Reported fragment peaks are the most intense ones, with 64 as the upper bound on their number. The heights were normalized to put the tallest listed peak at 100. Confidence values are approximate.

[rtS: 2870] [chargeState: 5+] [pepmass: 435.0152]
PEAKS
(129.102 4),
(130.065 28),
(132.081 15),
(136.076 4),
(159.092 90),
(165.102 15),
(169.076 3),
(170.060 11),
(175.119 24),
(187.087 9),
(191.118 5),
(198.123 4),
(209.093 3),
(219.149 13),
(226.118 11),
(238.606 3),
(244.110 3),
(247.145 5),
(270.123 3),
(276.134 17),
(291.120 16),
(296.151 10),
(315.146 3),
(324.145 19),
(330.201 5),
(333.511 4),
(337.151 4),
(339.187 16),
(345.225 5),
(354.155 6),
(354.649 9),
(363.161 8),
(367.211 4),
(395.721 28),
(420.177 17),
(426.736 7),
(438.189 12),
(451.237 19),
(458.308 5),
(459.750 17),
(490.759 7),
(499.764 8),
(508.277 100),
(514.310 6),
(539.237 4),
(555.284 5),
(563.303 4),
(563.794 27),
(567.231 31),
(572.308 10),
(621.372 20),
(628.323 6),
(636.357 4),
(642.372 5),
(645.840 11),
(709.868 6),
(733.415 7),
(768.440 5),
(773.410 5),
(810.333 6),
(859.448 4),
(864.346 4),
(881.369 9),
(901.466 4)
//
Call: HWNEWGAFQPQMQSLRR, probability 99%
Precursor mass error: +5.4 ppm
Cleavages seen: 12 of 16
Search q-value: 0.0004
Protein match: Beta-crystallin B1 (CRYBB1, P53674)
Residues: 215-231
Observed mass: 2170.040 Da
Residues the ladder does not order: H1-W2, Q13-R16
Peak annotations:
175.119 → y1
330.201 → y5++
395.721 → y6++
459.750 → y7++
508.277 → y8++
339.187 → y8+++
572.308 → y9++
645.840 → y10++
709.868 → y12++
324.145 → b2
438.189 → b3
567.231 → b4
810.333 → b6
881.369 → b7
514.310 → y4-NH3
642.372 → y5-NH3
773.410 → y6-NH3
901.466 → y7-NH3
451.237 → y7-NH3++
499.764 → y8-NH3++
563.303 → y9-H2O++
563.794 → y9-NH3++
420.177 → b3-H2O
864.346 → b7-NH3
296.151 → a2
539.237 → a4
198.123 → int. QP-CO
226.118 → int. QP
244.110 → int. WG
276.134 → int. FQ
315.146 → int. WGA
159.092 → immonium W

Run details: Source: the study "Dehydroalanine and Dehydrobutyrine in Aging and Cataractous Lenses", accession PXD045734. Taxonomy: Homo sapiens. Conditions of this sample: material: lens fiber cells; extract: urea-soluble fraction; lens region: inner nucleus. Proteolysis was carried out with trypsin. The instrument in this experiment was Q Exactive; ions were fragmented by HCD.